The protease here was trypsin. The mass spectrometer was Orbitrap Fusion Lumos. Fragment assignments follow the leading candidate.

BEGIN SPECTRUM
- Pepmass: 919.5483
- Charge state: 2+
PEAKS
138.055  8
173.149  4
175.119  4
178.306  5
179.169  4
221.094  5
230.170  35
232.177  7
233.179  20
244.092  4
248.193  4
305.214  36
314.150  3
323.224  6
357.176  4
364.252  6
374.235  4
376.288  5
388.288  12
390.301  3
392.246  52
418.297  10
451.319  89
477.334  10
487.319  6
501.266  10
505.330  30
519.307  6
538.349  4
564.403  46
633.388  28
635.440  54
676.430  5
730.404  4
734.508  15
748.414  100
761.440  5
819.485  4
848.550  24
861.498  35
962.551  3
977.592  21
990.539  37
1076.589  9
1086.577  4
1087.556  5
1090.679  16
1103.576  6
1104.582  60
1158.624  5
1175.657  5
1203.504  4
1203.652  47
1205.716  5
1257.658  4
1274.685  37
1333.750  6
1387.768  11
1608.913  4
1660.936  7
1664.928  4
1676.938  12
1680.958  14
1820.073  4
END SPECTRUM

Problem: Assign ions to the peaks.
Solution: 451.319 is y1, 564.403 is y2, 635.440 is y3, 734.508 is y4, 848.550 is y5, 977.592 is y6, 1090.679 is y7, 1333.750 is y9, 392.246 is b1, 505.330 is b2, 633.388 is b3, 748.414 is b4, 861.498 is b5, 990.539 is b6, 1104.582 is b7, 1203.652 is b8, 1274.685 is b9, 1387.768 is b10, 487.319 is b2-H2O, 730.404 is b4-H2O, 1086.577 is b7-H2O, 1087.556 is b7-NH3, 1257.658 is b9-NH3, 364.252 is a1, 477.334 is a2, 962.551 is a6, 1076.589 is a7, 1175.657 is a8, 244.092 is int QD, 357.176 is int IQD, 305.214 is whole tag

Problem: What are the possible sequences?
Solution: [+304.2071]-SIQDIENVALK[+304.2071] 99%

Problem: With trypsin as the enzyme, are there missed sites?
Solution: Missed sites: 0.

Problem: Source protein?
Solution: Calcitonin gene-related peptide type 1 receptor (Calcrl, Q9R1W5), residues 444 to 454.

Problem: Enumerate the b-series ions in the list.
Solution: b1, b2, b3, b4, b5, b6, b7, b8, b9 and b10.

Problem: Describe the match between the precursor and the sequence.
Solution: The m/z should be 919.5476 in theory, so the error is +0.8 ppm.